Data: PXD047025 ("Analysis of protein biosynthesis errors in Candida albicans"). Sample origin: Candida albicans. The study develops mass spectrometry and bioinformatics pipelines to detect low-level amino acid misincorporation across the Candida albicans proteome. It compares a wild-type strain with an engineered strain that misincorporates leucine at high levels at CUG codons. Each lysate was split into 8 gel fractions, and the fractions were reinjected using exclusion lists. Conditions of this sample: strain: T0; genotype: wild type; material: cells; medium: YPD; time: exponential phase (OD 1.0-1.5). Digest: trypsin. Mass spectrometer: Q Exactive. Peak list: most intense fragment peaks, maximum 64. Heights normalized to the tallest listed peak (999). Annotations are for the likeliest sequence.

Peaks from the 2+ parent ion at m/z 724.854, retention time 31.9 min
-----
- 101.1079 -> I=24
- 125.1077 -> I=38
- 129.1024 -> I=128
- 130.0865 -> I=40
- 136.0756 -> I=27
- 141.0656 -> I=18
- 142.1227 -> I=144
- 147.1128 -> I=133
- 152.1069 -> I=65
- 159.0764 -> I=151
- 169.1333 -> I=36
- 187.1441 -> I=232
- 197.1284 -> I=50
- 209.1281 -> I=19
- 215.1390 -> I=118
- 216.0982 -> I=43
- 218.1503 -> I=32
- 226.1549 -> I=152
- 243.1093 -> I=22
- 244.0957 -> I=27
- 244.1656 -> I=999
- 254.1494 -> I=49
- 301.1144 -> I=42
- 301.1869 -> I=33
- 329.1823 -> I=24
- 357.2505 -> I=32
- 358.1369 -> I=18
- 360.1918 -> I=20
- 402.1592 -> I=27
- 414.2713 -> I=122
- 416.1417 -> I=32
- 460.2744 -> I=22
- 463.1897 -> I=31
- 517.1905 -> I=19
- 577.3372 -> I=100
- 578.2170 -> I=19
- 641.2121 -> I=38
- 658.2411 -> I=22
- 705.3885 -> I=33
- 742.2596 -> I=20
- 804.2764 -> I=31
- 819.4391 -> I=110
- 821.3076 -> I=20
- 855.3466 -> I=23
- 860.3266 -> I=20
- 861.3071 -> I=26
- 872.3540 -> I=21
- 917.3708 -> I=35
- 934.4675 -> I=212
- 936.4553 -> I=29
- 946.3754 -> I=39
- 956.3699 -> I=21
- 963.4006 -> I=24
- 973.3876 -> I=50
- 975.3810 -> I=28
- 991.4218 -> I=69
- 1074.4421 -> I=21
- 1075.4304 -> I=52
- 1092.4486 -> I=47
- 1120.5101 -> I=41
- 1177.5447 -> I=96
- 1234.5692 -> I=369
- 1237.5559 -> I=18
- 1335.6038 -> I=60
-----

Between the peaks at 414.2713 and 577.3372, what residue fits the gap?
Measured gap 163.0659 versus residue mass 163.0633: a match to tyrosine (Y).

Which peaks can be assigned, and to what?
101.1079  imm(K)
129.1024  y1-H2O
130.0865  y1-NH3
136.0756  imm(Y)
141.0656  internal TG-H2O
147.1128  y1
159.0764  internal TG
187.1441  a2
197.1284  b2-H2O
215.1390  b2
216.0982  internal TGG
226.1549  y2-H2O
243.1093  internal NQ
244.1656  y2
254.1494  b3-H2O
301.1144  internal GGE[+57.0215]
301.1869  a4
329.1823  b4
357.2505  y3
358.1369  internal DNQ
402.1592  internal TGGE[+57.0215]
414.2713  y4
416.1417  internal E[+57.0215]DN
577.3372  y5
705.3885  y6
819.4391  y7
855.3466  b8-NH3
934.4675  y8
1074.4421  b10-H2O
1075.4304  b10-NH3
1092.4486  b10
1120.5101  y9
1177.5447  y10
1234.5692  y11
1335.6038  y12

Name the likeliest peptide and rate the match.
LTGGE[+57.0215]DNQYGIPK
Match confidence: probable, 90%

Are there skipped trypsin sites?
Missed cleavages: none.

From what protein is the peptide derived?
Small ribosomal subunit protein RACK1 (ASC1, P83774), residues 47 to 59.

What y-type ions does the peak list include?
y1, y2, y3, y4, y5, y6, y7, y8, y9, y10, y11 and y12.